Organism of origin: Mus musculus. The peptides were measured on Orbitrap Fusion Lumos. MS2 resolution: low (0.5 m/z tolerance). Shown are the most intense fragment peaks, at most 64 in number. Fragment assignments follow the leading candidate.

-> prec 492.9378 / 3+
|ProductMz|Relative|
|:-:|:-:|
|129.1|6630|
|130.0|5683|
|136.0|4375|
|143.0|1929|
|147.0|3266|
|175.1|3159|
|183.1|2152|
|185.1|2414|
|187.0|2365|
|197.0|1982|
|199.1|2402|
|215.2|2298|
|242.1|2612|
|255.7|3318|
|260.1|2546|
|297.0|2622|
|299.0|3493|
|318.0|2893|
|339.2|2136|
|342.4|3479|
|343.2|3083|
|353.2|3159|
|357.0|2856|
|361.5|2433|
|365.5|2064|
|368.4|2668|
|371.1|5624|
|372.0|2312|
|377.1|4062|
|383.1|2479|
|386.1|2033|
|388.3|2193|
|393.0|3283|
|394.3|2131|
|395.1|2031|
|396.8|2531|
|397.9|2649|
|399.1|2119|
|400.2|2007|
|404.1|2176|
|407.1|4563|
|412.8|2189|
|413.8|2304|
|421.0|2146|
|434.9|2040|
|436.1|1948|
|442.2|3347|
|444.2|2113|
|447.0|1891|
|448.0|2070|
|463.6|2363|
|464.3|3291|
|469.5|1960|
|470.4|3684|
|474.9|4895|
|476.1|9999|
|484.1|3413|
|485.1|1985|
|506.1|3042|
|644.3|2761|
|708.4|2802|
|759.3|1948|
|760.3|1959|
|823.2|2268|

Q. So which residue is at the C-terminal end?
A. It is lysine (K).

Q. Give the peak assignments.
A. 147.0 is y1 | 260.1 is y2 | 407.1 is y3 | 506.1 is y4 | 708.4 is y6 | 823.2 is y7 | 448.0 is y8^2 | 242.1 is b2 | 371.1 is b3 | 484.1 is b4 | 129.1 is y1-18 | 343.2 is a3

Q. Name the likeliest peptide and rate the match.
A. LKEIVADSDVM[+15.9949]LK (0.99)

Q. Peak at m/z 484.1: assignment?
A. At m/z 484.1 the ion is b4, which denotes the first 4 residues (LKEI), charge 1+.

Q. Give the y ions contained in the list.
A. y1, y2, y3, y4, y6, y7 and y8.

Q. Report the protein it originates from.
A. Cytosolic 5'-nucleotidase 3A (Nt5c3a, Q9D020), residues 165 to 177.

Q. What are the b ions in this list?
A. b2, b3 and b4.